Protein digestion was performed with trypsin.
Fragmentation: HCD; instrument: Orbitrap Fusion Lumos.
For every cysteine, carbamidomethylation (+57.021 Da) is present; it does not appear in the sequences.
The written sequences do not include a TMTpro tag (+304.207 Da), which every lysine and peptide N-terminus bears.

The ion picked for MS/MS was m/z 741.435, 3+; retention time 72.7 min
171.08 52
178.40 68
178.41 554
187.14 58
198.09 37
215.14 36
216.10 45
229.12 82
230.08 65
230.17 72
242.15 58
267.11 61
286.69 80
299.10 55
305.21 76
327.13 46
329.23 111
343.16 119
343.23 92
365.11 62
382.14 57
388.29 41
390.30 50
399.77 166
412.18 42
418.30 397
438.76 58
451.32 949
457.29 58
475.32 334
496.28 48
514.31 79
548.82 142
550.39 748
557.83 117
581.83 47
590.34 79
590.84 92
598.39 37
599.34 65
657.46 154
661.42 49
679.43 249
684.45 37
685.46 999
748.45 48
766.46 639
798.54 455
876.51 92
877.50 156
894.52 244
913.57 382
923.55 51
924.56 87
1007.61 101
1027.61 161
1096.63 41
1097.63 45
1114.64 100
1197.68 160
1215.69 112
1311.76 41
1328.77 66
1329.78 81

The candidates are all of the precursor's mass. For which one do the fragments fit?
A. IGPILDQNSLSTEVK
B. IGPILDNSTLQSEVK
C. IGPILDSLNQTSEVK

B: IGPILDNSTLQSEVK. b and y ions matched: 8 for A, 15 for B and 9 for C.

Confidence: 99%
Peak assignments: 685.46 = b4, 451.32 = y1, 550.39 = y2, 766.46 = y4, 798.54 = b5, 418.30 = b1, 913.57 = b6, 475.32 = b2, 679.43 = y3, 894.52 = y5, 1027.61 = b7, 1197.68 = b9-H2O, 877.50 = y5-NH3, 657.46 = a4, 343.16 = internal LDN, 1215.69 = b9, 1007.61 = y6, 1114.64 = b8, 876.51 = y5-H2O, 229.12 = internal LD, 1329.78 = b10 isotope, 305.21 = whole tag, 1328.77 = b10, 230.08 = internal DN, 438.76 = y5-H2O 2+, 242.15 = internal LQ, 187.14 = internal TL-CO, 390.30 = a1, 661.42 = y3-H2O, 748.45 = y4-H2O, 216.10 = internal QS, 1097.63 = b8-H2O isotope, 1096.63 = b8-H2O, 198.09 = internal QS-H2O, 215.14 = internal TL